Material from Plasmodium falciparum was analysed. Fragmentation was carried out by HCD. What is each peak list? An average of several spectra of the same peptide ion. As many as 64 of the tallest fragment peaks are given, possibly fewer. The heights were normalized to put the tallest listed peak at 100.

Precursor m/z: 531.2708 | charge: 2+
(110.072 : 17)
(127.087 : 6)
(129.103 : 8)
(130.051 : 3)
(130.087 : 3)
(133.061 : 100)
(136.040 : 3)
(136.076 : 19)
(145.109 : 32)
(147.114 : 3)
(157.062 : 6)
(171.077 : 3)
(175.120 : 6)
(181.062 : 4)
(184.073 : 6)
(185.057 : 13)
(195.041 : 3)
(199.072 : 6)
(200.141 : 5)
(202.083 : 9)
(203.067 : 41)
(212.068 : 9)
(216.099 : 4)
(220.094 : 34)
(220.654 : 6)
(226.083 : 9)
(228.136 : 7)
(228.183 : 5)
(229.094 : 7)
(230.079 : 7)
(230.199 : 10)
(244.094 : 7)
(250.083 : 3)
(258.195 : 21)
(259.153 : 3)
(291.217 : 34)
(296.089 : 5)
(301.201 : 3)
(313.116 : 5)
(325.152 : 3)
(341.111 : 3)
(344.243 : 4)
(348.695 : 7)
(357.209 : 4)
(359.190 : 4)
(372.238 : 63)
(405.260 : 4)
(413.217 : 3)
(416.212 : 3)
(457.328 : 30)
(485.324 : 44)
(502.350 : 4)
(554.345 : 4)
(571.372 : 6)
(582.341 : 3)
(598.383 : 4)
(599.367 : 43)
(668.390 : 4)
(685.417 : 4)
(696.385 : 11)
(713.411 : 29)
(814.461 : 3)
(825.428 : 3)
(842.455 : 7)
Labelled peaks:
133.061,y1
220.094,y2
258.195,b1
372.238,b2
485.324,b3
599.367,b4
713.411,b5
842.455,b6
202.083,y2-H2O
203.067,y2-NH3
582.341,b4-NH3
696.385,b5-NH3
825.428,b6-NH3
230.199,a1
344.243,a2
457.328,a3
571.372,a4
685.417,a5
814.461,a6
200.141,int NL-CO
216.099,int NE-CO
226.083,int NE-H2O
228.136,int NL
229.094,int NN
244.094,int NE
145.109,intact tag
Candidates:
1. [iTRAQ4plex]-LNLNNESN: 0.99
Formula: C40[13C]3H72N13[15N]O17
Protein match: Anamorsin homolog (MAL8P1.31, C0H4X5)
Protein positions: 259-266
Protein's organism: Plasmodium falciparum